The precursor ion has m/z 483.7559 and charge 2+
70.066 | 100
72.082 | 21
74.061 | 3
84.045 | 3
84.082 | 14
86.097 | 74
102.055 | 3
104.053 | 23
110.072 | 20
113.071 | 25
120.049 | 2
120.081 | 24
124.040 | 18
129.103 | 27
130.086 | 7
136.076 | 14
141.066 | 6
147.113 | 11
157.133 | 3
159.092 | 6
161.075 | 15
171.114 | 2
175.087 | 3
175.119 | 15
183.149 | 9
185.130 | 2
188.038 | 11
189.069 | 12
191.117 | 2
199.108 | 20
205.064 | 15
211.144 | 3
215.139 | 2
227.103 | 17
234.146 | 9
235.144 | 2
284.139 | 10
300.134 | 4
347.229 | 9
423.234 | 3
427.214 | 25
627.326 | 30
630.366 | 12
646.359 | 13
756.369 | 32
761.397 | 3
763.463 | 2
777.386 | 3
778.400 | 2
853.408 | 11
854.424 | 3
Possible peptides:
1. LPEGFFTR, firm, 99%
Modified residues: none
Elemental formula: C46H67N11O12
Theoretical neutral mass: 965.4971 Da
Error: +0.2 ppm
From protein: Protein nucleotidyltransferase YdiU (ydiU, A1B9D0)
Species: Paracoccus denitrificans
Precursor neutral mass: 965.497 Da
Matched peaks:
y(1) 175.119
y(3) 423.234
y(5) 627.326
y(6) 756.369
y(7)(2+) 427.214
b(2) 211.144
a(2) 183.149
int. PE-CO 199.108
int. PE 227.103
imm. P 70.066
imm. T 74.061
imm. E-H2O 84.045
imm. L/I 86.097
imm. E 102.055
imm. F 120.081

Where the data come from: The material is from Paracoccus denitrificans PD1222. Experimental condition: strain: PD1222; material: cells; time: mid-exponential phase; extract: SDS lysate, tryptic peptides (SP3). The proteins underwent trypsin digestion. Data acquired on Q Exactive.